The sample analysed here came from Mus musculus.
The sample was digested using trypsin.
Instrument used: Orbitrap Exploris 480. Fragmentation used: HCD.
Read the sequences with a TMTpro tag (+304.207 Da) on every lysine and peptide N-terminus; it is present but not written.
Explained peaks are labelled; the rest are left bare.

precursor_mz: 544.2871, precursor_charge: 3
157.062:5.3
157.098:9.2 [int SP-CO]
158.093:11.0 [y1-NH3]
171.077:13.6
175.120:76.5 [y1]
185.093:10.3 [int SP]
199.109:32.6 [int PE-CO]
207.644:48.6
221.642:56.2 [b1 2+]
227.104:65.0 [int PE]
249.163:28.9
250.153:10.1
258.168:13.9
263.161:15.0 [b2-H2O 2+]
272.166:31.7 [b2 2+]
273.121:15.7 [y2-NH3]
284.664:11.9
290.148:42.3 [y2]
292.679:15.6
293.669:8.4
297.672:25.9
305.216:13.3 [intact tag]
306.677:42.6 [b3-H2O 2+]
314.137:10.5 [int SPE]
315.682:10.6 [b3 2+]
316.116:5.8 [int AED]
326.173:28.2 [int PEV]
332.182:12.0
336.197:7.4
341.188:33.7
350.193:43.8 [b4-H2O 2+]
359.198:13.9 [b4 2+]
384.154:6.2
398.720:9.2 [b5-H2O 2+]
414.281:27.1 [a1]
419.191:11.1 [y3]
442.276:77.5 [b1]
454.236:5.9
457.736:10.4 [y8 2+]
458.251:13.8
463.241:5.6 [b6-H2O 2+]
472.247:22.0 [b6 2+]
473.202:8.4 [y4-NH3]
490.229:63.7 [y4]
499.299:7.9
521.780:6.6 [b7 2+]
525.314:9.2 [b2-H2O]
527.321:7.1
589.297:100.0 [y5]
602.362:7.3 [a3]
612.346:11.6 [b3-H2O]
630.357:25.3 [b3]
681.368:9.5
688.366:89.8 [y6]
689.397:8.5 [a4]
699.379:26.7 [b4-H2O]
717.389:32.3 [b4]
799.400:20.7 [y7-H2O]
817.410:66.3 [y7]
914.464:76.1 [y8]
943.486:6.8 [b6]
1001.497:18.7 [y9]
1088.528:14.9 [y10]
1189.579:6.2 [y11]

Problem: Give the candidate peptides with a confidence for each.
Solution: HTSSPEVVAEDR
Reliability: 99%
Lower-ranked matches: none

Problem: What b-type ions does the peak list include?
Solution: b1, b2, b3, b4, b6 and b7.